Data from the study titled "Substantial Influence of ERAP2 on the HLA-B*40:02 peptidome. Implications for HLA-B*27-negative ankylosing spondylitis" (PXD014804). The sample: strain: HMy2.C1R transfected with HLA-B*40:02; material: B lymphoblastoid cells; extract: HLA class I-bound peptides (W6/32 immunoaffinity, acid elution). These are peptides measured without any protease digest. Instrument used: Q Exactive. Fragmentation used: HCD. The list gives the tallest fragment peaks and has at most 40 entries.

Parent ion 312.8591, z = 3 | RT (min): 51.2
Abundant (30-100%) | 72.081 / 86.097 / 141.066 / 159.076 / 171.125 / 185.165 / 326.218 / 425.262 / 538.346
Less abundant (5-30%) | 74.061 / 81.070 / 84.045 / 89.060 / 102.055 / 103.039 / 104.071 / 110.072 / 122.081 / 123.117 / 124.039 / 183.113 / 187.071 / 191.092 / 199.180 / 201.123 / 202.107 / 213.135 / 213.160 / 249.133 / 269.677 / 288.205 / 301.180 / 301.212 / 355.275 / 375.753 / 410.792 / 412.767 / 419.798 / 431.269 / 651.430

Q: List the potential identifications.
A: GEVLLHRL
Match probability: 0.99

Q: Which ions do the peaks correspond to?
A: 288.205: y2 +RL, 425.262: y3 +H, 213.135: y3^2+, 538.346: y4 +L, 269.677: y4^2+, 651.430: y5 +L, 326.218: y5^2+, 375.753: y6^2+ +V, 187.071: b2 +GE, 431.269: y7-H2O^2+, 159.076: a2, 185.165: int VL-CO, 213.160: int VL, 72.081: Imm-V, 84.045: Imm-E-H2O, 86.097: Imm-L/I, 102.055: Imm-E, 110.072: Imm-H

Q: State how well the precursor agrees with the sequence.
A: Theoretical m/z = 312.8590, thus error = +0.2 ppm.

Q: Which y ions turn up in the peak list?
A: y2, y3, y4, y5 and y6.